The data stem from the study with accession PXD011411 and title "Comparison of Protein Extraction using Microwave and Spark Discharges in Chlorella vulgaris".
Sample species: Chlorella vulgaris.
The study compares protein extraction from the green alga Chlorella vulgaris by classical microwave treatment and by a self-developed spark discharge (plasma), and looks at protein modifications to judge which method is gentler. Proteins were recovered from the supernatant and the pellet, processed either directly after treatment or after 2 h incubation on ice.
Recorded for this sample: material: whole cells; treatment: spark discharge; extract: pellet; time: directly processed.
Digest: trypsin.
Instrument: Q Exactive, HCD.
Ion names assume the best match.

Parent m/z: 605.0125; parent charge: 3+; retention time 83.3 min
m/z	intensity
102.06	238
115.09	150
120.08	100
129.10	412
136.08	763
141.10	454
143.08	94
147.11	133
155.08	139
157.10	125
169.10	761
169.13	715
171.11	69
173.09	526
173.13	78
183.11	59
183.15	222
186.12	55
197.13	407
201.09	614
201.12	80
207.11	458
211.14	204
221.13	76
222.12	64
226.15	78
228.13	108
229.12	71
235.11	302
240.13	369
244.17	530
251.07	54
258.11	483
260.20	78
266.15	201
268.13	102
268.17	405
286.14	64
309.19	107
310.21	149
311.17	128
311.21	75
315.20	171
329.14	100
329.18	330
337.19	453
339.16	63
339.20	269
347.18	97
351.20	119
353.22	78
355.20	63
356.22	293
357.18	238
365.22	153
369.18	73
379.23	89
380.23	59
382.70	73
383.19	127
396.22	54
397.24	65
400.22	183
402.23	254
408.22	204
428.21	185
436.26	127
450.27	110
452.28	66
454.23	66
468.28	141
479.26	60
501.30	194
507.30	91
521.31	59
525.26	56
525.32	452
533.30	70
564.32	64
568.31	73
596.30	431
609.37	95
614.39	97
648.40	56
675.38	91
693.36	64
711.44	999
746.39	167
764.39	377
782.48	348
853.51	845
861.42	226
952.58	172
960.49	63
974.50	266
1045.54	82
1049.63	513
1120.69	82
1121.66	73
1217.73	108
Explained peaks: 102.06 is imm(E) | 115.09 is internal AA-CO | 129.10 is y_1-H2O | 141.10 is internal AP-CO | 143.08 is internal AA | 147.11 is y_1 | 157.10 is internal GV | 169.10 is internal AP | 169.13 is internal PV-CO | 171.11 is internal VA | 173.09 is a_2 | 183.15 is internal PL-CO | 197.13 is internal PV | 201.09 is b_2 | 211.14 is internal PL | 226.15 is y_2-H2O | 228.13 is internal GVA | 240.13 is internal APA | 244.17 is y_2 | 258.11 is b_3 | 266.15 is internal PAP | 268.13 is internal EGV-H2O | 268.17 is internal VAP | 286.14 is internal EGV | 310.21 is internal PLV | 315.20 is y_3 | 329.18 is a_4 | 337.19 is internal APAP | 339.16 is b_4-H2O | 339.20 is internal VAPA | 353.22 is internal AAPL | 355.20 is internal VSAP | 356.22 is y_7++ | 357.18 is b_4 | 365.22 is internal PAPV | 397.24 is internal PLVS | 400.22 is a_5 | 402.23 is y_4 | 428.21 is b_5 | 468.28 is y_10-NH3++ | 501.30 is y_5 | 525.26 is b_6 | 525.32 is y_11++ | 533.30 is internal PAPAPV | 568.31 is a_7 | 596.30 is b_7 | 609.37 is y_13++ | 614.39 is y_6 | 693.36 is b_8 | 711.44 is y_7 | 764.39 is b_9 | 782.48 is y_8 | 853.51 is y_9 | 952.58 is y_10 | 1049.63 is y_11 | 1217.73 is y_13
Candidate: AEGVAPAPAPVAAPLVSAPK, 0.99
Matched intensity: 74%
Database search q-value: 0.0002
Neutral mass: 1812.016 Da
Residues whose order the peaks leave open: A1-E2